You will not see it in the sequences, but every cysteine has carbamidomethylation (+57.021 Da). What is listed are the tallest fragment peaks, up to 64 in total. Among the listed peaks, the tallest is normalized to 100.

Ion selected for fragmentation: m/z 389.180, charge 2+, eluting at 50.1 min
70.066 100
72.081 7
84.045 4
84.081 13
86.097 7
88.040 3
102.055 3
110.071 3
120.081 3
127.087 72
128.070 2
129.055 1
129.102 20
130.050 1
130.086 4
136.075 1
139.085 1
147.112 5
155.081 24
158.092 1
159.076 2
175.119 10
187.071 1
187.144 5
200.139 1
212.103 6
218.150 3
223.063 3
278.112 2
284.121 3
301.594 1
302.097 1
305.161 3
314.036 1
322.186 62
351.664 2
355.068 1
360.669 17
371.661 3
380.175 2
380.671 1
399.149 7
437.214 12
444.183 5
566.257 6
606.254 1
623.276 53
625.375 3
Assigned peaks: y1 +R at 175.119, y2 +F at 322.186, y3 +D at 437.214, y4 +E at 566.257, y5 +G at 623.276, y6(2+) +P at 360.669, b2 +GP at 155.081, b3 +G at 212.103, y1-NH3 at 158.092, y2-NH3 at 305.161, y5-NH3 at 606.254, y6-H2O(2+) at 351.664, a2 at 127.087, precursor-H2O(2+) at 380.175, precursor-NH3(2+) at 380.671, internal GE-CO at 159.076, internal GE at 187.071, internal PGE at 284.121, internal GED at 302.097, internal PGED at 399.149, imm P at 70.066, imm E-H2O at 84.045, imm D at 88.040, imm E at 102.055, imm F at 120.081
Hits:
  GPGEDFR (prob. 99%)
Mods: none
Formula: C33H48N10O12
Monoisotopic mass: 776.3453 Da
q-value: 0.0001

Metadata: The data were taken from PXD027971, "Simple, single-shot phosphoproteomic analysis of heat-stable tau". Species in the dataset: Macaca mulatta and Rattus norvegicus. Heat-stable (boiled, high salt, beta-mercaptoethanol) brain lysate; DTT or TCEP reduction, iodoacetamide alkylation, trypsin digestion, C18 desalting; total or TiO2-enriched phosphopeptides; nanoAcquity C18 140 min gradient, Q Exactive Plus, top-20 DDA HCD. Sample conditions: material: dorsolateral prefrontal cortex; time: 28.6 years of age; age group: aged; extract: heat-stable fraction, TiO2 phosphopeptide enrichment. The sample was digested using trypsin.